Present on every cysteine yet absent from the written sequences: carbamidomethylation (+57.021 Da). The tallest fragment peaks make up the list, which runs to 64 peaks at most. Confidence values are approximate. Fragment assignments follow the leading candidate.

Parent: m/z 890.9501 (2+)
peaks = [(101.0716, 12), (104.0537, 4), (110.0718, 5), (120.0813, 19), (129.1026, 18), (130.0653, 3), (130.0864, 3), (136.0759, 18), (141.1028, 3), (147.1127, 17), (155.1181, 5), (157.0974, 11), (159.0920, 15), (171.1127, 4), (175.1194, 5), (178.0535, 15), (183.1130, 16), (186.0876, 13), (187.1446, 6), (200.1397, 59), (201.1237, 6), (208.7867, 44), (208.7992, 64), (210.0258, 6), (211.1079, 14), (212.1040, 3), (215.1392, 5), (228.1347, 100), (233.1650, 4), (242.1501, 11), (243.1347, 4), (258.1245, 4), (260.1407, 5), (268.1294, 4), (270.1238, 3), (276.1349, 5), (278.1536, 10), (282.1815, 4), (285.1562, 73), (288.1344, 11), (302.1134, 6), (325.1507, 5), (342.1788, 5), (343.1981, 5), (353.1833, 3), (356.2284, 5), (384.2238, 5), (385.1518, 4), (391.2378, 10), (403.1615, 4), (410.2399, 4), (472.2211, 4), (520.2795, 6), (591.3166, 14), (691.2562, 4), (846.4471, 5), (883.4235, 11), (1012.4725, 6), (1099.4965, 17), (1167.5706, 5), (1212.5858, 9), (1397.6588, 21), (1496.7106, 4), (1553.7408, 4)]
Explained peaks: 101.0716 (imm Q) | 104.0537 (imm M) | 129.1026 (y1-H2O) | 130.0864 (y1-NH3) | 136.0759 (imm Y) | 147.1127 (y1) | 157.0974 (int GV) | 171.1127 (int LG) | 183.1130 (int LS-H2O) | 186.0876 (int GQ) | 200.1397 (a2) | 201.1237 (int LS) | 211.1079 (b2-NH3) | 215.1392 (int EL-CO) | 228.1347 (b2) | 242.1501 (int QL) | 243.1347 (int EL) | 260.1407 (y2-H2O) | 268.1294 (b3-NH3) | 278.1536 (y2) | 285.1562 (b3) | 342.1788 (int GVGQ) | 356.2284 (a4) | 384.2238 (b4) | 391.2378 (y3) | 520.2795 (y4) | 591.3166 (y5) | 883.4235 (y7) | 1012.4725 (y8) | 1099.4965 (y9) | 1212.5858 (y10) | 1397.6588 (y12) | 1553.7408 (y14)
Best match: NLGVGQLSEYEAELMK
ID confidence: 90%
Elemental formula: C77H125N19O27S
Calculated monoisotopic mass: 1779.8713 Da
Precursor error: +8.1 ppm
Bonds covered: 12 of 15
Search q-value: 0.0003

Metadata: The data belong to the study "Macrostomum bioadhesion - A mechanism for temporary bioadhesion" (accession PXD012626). Organism: Macrostomum lignano. Cleavage enzyme: trypsin. Spectra were acquired by HCD fragmentation; the instrument was Q Exactive.